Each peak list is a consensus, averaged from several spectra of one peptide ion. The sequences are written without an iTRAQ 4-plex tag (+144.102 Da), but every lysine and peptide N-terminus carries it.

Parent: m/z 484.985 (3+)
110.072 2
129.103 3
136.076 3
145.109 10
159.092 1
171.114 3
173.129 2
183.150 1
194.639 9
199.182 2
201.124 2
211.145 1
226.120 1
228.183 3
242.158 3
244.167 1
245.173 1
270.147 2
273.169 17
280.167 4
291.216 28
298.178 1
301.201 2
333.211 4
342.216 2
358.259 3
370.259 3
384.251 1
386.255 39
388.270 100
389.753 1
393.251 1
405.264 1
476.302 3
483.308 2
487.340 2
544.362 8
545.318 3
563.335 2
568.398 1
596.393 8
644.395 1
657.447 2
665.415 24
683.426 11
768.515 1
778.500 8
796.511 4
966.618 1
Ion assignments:
- 145.109: intact tag
- 171.114: internal IG
- 173.129: internal IS-CO
- 183.150: internal IP-CO
- 194.639: y2^2+
- 201.124: internal IS
- 211.145: internal IP
- 245.173: a1
- 273.169: b1
- 280.167: internal PIS-H2O
- 291.216: y1
- 298.178: internal PIS
- 358.259: a2
- 370.259: y2-H2O
- 386.255: b2
- 388.270: y2
- 483.308: b3
- 487.340: y3
- 544.362: y4
- 568.398: a4
- 596.393: b4
- 657.447: y5
- 665.415: b5-H2O
- 683.426: b5
- 768.515: a6
- 778.500: b6-H2O
- 796.511: b6
- 966.618: b8
Peptide call: QIPISIIGVPK (99%)
Explained intensity: 87%; Bonds covered: 10 of 10; Order not fixed by the main ion series: none

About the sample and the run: The sample derives from Plasmodium falciparum. Ions fragmented via HCD.